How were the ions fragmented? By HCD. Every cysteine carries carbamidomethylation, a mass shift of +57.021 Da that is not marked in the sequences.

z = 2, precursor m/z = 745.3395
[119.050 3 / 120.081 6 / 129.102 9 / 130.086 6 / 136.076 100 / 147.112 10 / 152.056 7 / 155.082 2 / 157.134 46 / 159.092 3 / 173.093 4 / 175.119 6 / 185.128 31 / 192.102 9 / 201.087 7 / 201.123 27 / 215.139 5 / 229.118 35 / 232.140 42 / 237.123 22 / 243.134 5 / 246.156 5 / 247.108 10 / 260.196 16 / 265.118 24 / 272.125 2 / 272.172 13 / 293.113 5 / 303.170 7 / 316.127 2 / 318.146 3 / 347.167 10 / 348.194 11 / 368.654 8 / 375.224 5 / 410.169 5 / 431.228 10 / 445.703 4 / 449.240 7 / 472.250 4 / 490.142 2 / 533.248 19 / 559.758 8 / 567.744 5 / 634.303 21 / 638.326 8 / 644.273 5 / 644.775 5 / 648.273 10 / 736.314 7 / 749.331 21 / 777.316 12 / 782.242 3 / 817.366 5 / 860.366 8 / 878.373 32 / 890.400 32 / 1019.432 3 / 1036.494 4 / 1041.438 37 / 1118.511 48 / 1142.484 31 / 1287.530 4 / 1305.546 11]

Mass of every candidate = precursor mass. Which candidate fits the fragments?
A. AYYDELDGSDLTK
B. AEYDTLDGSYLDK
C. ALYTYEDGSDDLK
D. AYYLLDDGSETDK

C

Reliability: near certain, 99%
Ion assignments: [(147.112, "y1"), (260.196, "y2"), (375.224, "y3"), (634.303, "y6"), (749.331, "y7"), (878.373, "y8"), (1041.438, "y9"), (1142.484, "y10"), (1305.546, "y11"), (185.128, "b2"), (348.194, "b3"), (449.240, "b4"), (129.102, "y1-H2O"), (130.086, "y1-NH3"), (860.366, "y8-H2O"), (1287.530, "y11-H2O"), (644.273, "y11-H2O++"), (431.228, "b4-H2O"), (157.134, "a2"), (201.123, "int DL-CO"), (229.118, "int DL"), (237.123, "int YT-CO"), (247.108, "int YT-H2O"), (265.118, "int YT"), (293.113, "int YE"), (136.076, "imm. Y"), (644.775, "y11-H2O++ isotope")]